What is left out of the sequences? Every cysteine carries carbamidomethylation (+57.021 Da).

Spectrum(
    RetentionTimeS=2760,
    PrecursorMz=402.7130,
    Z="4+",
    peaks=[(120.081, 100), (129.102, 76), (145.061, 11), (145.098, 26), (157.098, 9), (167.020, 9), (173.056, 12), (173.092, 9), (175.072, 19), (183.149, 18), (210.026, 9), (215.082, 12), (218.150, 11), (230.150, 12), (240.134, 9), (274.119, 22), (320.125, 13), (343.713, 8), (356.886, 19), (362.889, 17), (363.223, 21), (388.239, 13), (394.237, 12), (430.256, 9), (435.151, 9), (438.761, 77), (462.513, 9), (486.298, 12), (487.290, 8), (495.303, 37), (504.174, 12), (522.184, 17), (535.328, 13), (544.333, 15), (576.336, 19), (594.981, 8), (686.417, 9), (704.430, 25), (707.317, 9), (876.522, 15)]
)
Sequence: DGFDSPLTAKTKEKA (confidence 0.99)
Modifications: none
Elemental formula: C70H114N18O25
Calculated monoisotopic mass: 1606.8203 Da
Backbone bonds with an ion: 10 of 14
Organism: Trichoplusia ni
Order not fixed by the main ion series: D1-G2, T11-E13, K14-A15
Annotated peaks:
218.150 → y2
576.336 → y5
704.430 → y6
388.239 → y7 2+
876.522 → y8
438.761 → y8 2+
495.303 → y9 2+
362.889 → y10 3+
173.056 → b2
320.125 → b3
435.151 → b4
522.184 → b5
686.417 → y6-H2O
343.713 → y6-H2O 2+
486.298 → y9-H2O 2+
504.174 → b5-H2O
145.061 → a2
145.098 → internal TA-CO
173.092 → internal TA
230.150 → internal KT
487.290 → internal KTKE
120.081 → immonium F
363.223 → y10 3+ iso1

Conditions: Sample origin: Trichoplusia ni. Sample details: strain: High Five cells; material: purified recombinant human UBR4/KCMF1/CALM1 complex with copurified insect proteins; extract: HisTrap affinity and size-exclusion purification. Digestion protease: Asp-N. The instrument in this experiment was Orbitrap Exploris 480; ions were fragmented by HCD.